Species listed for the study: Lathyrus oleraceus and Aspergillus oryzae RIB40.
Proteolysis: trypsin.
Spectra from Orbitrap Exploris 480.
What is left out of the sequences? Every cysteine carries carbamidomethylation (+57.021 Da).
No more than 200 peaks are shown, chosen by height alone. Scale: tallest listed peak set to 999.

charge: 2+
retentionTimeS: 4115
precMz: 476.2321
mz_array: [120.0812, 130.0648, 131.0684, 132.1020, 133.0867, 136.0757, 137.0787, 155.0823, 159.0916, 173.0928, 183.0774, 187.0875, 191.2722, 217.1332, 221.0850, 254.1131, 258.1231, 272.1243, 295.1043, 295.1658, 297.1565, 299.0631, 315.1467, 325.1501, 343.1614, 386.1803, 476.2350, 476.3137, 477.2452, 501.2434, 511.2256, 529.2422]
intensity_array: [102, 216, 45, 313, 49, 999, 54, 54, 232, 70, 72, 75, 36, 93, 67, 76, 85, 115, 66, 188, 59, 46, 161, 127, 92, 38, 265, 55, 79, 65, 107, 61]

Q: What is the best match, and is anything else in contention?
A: EAAAWQYI (99%)

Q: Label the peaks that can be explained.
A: 132.1020 = y1, 136.0757 = Y immonium, 137.0787 = Y immonium 13C, 159.0916 = W immonium, 173.0928 = a2, 183.0774 = b2-H2O, 254.1131 = b3-H2O, 258.1231 = internal-AW, 272.1243 = b3, 295.1658 = y2, 315.1467 = internal-WQ, 325.1501 = b4-H2O, 343.1614 = b4, 386.1803 = internal-AWQ, 476.2350 = prec++, 501.2434 = a5, 511.2256 = b5-H2O, 529.2422 = b5

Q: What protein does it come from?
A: DNA, SC005 (AO090005000897, Q2URB2, Aspergillus oryzae), residues 183 to 190.

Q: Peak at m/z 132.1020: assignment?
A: Peak at m/z 132.1020, assigned y1: the last residue (I), charge 1+.

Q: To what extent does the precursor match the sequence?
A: Against the calculated m/z of 476.2322, the error is -0.1 ppm.